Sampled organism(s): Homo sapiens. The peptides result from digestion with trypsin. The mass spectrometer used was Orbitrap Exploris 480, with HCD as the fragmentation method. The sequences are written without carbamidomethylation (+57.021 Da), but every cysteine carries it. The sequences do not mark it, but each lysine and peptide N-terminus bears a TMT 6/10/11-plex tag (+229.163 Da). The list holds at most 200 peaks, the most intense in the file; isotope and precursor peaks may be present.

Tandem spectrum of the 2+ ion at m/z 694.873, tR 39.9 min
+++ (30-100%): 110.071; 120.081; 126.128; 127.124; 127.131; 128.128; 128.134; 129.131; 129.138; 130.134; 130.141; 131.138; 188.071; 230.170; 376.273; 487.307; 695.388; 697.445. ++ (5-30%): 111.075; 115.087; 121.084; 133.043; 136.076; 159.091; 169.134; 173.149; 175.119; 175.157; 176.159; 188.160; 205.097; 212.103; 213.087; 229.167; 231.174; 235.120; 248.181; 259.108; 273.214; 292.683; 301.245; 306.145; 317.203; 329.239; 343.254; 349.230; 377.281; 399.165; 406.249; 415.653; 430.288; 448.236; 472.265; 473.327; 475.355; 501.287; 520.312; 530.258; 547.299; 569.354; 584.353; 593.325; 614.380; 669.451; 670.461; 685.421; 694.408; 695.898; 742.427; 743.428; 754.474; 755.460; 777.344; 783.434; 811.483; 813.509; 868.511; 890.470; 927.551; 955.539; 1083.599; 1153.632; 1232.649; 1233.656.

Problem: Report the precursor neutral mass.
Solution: Multiplying (m/z − 1.00728) by 2 gives a neutral mass of 1387.731 Da.

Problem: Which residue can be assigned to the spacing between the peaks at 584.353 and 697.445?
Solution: Measured gap 113.092 versus residue mass 113.084: a match to leucine or isoleucine (L/I).

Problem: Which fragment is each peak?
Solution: y1 205.097; y2 306.145; b1 317.203; b2 430.288; b3 487.307; b4 584.353; b5 697.445; b6 754.474; b7 811.483; b8 868.511; b9 955.539; b10 1083.599; a5 669.451; a9 927.551; immonium W 159.091; intact tag 230.170; tag reporter 126.128; tag reporter 127.124; tag reporter 127.131; tag reporter 128.128; tag reporter 128.134; tag reporter 129.131; tag reporter 129.138; tag reporter 130.134; tag reporter 130.141; tag reporter 131.138; intact tag isotope 231.174

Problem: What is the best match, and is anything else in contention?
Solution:
* SLGPLGGGSQTW, 99%